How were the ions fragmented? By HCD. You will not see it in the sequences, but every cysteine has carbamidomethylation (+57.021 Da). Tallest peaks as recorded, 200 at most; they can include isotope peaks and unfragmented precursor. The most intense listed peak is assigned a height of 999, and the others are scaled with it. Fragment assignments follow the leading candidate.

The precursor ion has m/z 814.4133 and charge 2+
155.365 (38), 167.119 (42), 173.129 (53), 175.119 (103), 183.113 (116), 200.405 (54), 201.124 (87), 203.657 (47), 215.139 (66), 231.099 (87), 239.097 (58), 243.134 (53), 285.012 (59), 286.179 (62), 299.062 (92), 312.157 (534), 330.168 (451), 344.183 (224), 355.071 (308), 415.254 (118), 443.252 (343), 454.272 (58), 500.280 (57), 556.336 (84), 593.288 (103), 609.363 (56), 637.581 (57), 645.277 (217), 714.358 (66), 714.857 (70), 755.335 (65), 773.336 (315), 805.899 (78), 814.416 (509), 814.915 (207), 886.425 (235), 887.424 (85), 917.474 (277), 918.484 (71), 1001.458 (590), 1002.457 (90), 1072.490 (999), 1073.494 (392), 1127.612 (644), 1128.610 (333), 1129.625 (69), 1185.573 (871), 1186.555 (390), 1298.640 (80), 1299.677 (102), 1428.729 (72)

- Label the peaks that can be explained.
  175.12 y1 | 645.28 y5 | 773.34 y6 | 886.43 y7 | 1001.46 y8 | 1072.49 y9 | 1185.57 y10 | 593.29 y10^2 | 714.36 y12^2 | 201.12 b2 | 330.17 b3 | 443.25 b4 | 556.34 b5 | 755.34 y6-H2O | 183.11 b2-H2O | 312.16 b3-H2O | 609.36 b6-H2O | 173.13 a2 | 415.25 a4 | 805.90 p-NH3^2 | 814.42 p^2 | 215.14 internal-EI-CO | 231.10 internal-TE | 243.13 internal-EI | 344.18 internal-TEI | 714.86 y12^2 isotope | 814.92 p^2 isotope | 887.42 y7 isotope | 1002.46 y8 isotope | 1073.49 y9 isotope

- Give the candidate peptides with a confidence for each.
  1) VTEILADIQSHMDR: confident

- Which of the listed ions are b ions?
  b2, b3, b4 and b5.

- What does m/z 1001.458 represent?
  That's y8 at m/z 1001.458, in other words the last 8 residues (DIQSHMDR), charge 1+.